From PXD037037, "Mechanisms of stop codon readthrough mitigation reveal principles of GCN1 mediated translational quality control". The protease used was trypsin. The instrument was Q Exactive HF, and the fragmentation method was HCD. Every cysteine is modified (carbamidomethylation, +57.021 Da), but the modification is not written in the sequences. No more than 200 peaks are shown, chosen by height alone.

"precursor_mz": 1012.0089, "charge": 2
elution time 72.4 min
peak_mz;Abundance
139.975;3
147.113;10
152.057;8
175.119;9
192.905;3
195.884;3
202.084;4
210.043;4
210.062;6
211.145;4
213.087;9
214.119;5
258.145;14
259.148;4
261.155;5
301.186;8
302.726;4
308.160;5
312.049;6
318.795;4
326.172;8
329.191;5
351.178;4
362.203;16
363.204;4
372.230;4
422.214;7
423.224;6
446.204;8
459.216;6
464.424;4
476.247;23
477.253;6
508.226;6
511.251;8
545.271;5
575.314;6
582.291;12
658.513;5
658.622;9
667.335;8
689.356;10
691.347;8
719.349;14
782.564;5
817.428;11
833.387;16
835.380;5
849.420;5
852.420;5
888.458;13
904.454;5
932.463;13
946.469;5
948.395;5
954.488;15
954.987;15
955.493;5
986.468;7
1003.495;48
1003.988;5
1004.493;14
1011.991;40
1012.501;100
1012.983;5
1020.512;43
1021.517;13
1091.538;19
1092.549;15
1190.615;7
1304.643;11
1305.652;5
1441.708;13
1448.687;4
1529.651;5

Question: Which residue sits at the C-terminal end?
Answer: K = lysine.

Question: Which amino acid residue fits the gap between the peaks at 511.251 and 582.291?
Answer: With a residue mass of 71.037, alanine (A) matches the gap of 71.040.

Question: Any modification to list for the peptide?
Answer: No modifications to list.

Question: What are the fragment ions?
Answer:
147.113  y1
362.203  y3
476.247  y4
575.314  y5
689.356  y6
852.420  y7
1020.512  y9
1091.538  y10
1190.615  y11
1304.643  y12
1441.708  y13
849.420  y16^2
954.488  y18^2
213.087  b2
326.172  b3
511.251  b5
582.291  b6
719.349  b7
833.387  b8
932.463  b9
1003.495  b10
1448.687  b14
258.145  y2-17
459.216  y4-17
308.160  b3-18
986.468  b10-17
691.347  a7
202.084  int NS
211.145  int PL
214.119  int NV
351.178  int HNV
422.214  int AHNV
446.204  int PAYN
545.271  int PAYNV
259.148  y2-17 13C
363.204  y3 13C
477.253  y4 13C
954.987  y18^2 13C
955.493  y18^2 13C2
1004.493  b10 13C
1021.517  y9 13C
1092.549  y10 13C
1305.652  y12 13C

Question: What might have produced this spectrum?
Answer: DPLGQAHNVAPAYNVNSQK [high]